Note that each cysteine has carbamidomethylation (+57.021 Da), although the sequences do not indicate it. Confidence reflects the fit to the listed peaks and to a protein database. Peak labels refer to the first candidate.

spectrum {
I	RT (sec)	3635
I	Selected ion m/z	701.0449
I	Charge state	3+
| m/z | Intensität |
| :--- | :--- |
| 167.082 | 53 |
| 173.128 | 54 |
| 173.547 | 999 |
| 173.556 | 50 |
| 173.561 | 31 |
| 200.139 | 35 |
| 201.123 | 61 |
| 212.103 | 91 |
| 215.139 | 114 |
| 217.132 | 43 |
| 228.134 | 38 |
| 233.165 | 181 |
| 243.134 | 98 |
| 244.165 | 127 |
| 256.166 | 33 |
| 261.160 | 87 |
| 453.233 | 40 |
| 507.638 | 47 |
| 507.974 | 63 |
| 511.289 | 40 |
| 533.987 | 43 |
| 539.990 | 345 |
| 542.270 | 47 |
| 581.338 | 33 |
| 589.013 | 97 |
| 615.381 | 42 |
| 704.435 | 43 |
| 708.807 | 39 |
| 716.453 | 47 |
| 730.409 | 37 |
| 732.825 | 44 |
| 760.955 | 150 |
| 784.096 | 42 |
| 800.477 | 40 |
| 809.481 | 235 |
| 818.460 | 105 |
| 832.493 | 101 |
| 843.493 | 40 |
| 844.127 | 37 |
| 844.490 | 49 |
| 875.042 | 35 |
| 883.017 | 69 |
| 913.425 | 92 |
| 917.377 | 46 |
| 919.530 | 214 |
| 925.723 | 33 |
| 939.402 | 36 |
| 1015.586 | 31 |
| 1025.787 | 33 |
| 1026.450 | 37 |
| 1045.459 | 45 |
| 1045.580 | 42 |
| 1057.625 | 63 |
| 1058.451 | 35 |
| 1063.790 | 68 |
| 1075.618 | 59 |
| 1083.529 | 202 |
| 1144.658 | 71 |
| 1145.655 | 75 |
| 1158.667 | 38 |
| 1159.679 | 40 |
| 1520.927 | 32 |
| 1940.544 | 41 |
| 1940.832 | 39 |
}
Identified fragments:
mz,ion
919.530,y8
1083.529,b13
Candidates: {"AAVVSAAGGACPAVLQVAGLYR": 0.60, "something unlisted": 0.40}
Likely co-fragmented peptide: AALSGANVLTLIEK (2+, m/z 700.41): b3 256.166, y6 716.453, y10 1057.625, y11 1144.658

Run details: Derived from Mus musculus. The digestion used trypsin. Fragmentation by HCD; spectra measured on Orbitrap Fusion Lumos.